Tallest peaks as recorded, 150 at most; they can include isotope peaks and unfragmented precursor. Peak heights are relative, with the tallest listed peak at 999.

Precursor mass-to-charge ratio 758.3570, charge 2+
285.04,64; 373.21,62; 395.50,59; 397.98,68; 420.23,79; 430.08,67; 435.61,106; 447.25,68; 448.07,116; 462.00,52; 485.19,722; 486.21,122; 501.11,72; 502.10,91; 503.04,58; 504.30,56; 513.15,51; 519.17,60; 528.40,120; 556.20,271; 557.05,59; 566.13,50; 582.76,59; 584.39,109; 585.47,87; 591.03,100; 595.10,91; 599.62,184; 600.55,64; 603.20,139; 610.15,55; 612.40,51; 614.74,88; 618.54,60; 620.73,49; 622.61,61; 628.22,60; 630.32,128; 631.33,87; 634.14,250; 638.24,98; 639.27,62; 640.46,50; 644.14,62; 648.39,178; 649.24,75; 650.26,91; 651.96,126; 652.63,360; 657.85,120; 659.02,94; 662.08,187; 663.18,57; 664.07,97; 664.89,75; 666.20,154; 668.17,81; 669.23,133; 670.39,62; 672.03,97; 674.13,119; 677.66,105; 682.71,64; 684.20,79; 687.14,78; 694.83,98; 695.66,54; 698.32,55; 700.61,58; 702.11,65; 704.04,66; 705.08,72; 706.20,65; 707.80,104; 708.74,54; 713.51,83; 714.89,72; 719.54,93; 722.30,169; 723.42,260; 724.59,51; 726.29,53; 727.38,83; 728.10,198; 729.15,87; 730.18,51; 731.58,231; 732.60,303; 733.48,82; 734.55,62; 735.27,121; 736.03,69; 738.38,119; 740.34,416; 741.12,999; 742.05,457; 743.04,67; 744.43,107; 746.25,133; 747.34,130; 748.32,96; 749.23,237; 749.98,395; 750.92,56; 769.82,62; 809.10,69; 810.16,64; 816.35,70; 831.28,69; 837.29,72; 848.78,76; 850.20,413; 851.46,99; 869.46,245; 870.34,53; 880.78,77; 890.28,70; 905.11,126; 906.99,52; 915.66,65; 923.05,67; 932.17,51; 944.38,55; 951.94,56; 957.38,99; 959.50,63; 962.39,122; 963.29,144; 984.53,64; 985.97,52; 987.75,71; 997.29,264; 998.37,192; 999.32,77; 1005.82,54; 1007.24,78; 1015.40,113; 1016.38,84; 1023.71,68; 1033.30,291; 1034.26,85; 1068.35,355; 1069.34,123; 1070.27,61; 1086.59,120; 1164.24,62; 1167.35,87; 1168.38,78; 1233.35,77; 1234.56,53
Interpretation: GSGFVAFSTAEEASR
Probability correct: 99%
Formula: C65H98N18O24 | Precursor mass error: -0.5 ppm | Explained intensity: 17% | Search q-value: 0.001 | Observed mass: 1514.699 Da | Residues whose order the peaks leave open: G1-G3, S8-T9, E12-R15
Peaks accounted for:
430.08: b5-H2O
448.07: b5
462.00: y4
501.11: b6-H2O
519.17: b6
584.39: y11 2+
591.03: y5
644.14: y6-H2O
657.85: y12 2+
662.08: y6
663.18: y6 isotope
666.20: b7
735.27: b8-H2O
749.23: parent-H2O 2+
850.20: y8
997.29: y9
998.37: y9 isotope
1068.35: y10
1069.34: y10 isotope
1167.35: y11
1168.38: y11 isotope

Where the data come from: Proteins were cut into peptides with trypsin. Ions fragmented via CID. Fragment masses are of low resolution, good to about 0.5 m/z.